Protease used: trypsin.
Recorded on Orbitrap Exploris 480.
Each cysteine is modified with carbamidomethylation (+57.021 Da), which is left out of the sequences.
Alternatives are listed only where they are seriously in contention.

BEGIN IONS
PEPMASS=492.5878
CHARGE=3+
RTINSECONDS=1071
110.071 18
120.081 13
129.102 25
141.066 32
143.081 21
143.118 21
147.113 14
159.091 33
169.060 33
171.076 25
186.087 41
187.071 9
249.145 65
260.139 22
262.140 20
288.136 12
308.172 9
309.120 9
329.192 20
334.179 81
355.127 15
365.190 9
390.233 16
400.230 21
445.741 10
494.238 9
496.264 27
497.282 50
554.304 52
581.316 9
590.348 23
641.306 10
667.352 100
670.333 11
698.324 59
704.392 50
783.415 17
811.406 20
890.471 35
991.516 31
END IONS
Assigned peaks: y1-H2O (129.102) | y1 (147.113) | imm W (159.091) | b2-NH3 (169.060) | b2 (186.087) | y2 (262.140) | b4-NH3 (355.127) | y3 (390.233) | y7++ (445.741) | y8++ (496.264) | y10++ (581.316) | y5 (590.348) | y6 (704.392) | y7 (890.471) | y8 (991.516)
Ranked matches:
* ANEGLTWNSLKDK (almost certain)
Mods: none
Theoretical neutral mass: 1474.7416 Da
Explained intensity: 35%
Bond coverage: 9 of 12
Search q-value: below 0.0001
Observed mass: 1474.742 Da
Stretches of unproven order: A1-N2, G4-L5, S9-L10